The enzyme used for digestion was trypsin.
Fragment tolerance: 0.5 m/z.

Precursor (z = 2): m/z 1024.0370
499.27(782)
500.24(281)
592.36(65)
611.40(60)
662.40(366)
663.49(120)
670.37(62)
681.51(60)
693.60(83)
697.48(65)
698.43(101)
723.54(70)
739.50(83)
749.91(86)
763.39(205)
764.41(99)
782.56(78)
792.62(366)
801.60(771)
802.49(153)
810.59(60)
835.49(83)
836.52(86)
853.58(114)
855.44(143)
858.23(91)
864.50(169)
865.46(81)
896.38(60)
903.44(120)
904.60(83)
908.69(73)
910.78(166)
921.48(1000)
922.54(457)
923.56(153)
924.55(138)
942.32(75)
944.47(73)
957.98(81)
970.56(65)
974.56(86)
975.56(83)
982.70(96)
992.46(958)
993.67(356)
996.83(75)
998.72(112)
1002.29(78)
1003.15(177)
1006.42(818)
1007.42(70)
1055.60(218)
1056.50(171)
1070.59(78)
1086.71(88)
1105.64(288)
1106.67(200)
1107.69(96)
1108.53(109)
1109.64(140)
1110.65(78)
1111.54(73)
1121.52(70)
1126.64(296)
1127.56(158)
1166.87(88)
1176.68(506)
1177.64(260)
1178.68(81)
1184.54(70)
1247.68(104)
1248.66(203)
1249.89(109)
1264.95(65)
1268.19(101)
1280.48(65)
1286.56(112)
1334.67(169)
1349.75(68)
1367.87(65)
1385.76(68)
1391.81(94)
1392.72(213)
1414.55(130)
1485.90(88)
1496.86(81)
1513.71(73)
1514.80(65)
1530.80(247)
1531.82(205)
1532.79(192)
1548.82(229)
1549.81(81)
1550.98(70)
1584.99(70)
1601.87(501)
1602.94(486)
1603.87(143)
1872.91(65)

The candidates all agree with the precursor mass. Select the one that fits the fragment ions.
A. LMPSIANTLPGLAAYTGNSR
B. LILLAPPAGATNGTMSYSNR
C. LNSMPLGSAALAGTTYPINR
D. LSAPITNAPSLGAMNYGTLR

Answer: C
A count of matched b and y ions gives 5 for A, 3 for B, 20 for C and 7 for D.

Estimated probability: 99%
Marked peaks:
- y4+, 499.27
- y4+ isotope, 500.24
- y5+, 662.40
- y5+ isotope, 663.49
- y6+, 763.39
- y6+ isotope, 764.41
- b8-H2O+, 782.56
- y16-H2O++, 792.62
- y16++, 801.60
- y7+, 864.50
- y7+ isotope, 865.46
- y18++, 910.78
- y8+, 921.48
- y8+ isotope, 922.54
- y9-H2O+, 974.56
- y9+, 992.46
- b11+, 1055.60
- b11+ isotope, 1056.50
- y10+, 1105.64
- y10+ isotope, 1106.67
- b12-H2O+, 1108.53
- b12-NH3+, 1109.64
- b12-NH3+ isotope, 1110.65
- b12+, 1126.64
- b12+ isotope, 1127.56
- y11+, 1176.68
- y11+ isotope, 1177.64
- y12+, 1247.68
- y13+, 1334.67
- b15-H2O+, 1367.87
- b15+, 1385.76
- y14+, 1391.81
- b16-H2O+, 1530.80
- b16+, 1548.82
- b16+ isotope, 1549.81
- y16-NH3+, 1584.99
- y16+, 1601.87
- y16+ isotope, 1602.94
- b19+, 1872.91